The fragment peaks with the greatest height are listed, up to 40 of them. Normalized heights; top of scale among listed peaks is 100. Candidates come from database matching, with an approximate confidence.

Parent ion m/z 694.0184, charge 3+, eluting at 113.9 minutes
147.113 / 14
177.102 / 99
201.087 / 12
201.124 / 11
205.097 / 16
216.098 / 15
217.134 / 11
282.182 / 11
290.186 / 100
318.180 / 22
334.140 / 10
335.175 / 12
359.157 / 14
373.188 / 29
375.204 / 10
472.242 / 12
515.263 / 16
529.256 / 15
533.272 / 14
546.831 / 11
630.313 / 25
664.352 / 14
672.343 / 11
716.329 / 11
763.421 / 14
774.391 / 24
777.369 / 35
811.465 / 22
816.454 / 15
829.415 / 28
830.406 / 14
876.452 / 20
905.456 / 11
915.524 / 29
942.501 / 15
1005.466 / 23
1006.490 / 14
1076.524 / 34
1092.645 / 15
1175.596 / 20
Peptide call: [Carbamidomethyl]-FLSQPFQVAEVFTGHMGK (strong)
Mods: carbamidomethylation on the N-terminus | Elemental formula: C96H142N24O26S | Theoretical neutral mass: 2079.0248 Da | Precursor mass error: +4.1 ppm | Bond coverage: 13 of 17 | Protein: ATP synthase F(1) complex catalytic subunit beta, mitochondrial (Atp5f1b, P56480) | Residues: 463-480 | Species: Mus musculus | Precursor neutral mass: 2079.033 Da | Stretches of unproven order: S3-Q4, F6-Q7, F12-T13, M16-G17
Ion assignments:
147.113 / 14 y1+
177.102 / 99 a1+
201.087 / 12 internal-AE
201.124 / 11 internal-LS
205.097 / 16 b1+
216.098 / 15 internal-SQ
217.134 / 11 none
282.182 / 11 none
290.186 / 100 a2+
318.180 / 22 b2+
334.140 / 10 none
335.175 / 12 y3+
359.157 / 14 none
373.188 / 29 internal-QPF
375.204 / 10 internal-FQV
472.242 / 12 y4+
515.263 / 16 b4-H2O+
529.256 / 15 y5+
533.272 / 14 b4+
546.831 / 11 none
630.313 / 25 b5+
664.352 / 14 none
672.343 / 11 none
716.329 / 11 none
763.421 / 14 none
774.391 / 24 y14++
777.369 / 35 y7+
811.465 / 22 none
816.454 / 15 none
829.415 / 28 y15-H2O++
830.406 / 14 none
876.452 / 20 y8+
905.456 / 11 b7+
915.524 / 29 none
942.501 / 15 none
1005.466 / 23 y9+
1006.490 / 14 none
1076.524 / 34 y10+
1092.645 / 15 none
1175.596 / 20 y11+

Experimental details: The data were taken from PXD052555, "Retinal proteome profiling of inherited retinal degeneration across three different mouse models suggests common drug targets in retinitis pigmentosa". The sample under study is from Mus musculus. Digestion protease: trypsin. Setup: Q Exactive, HCD.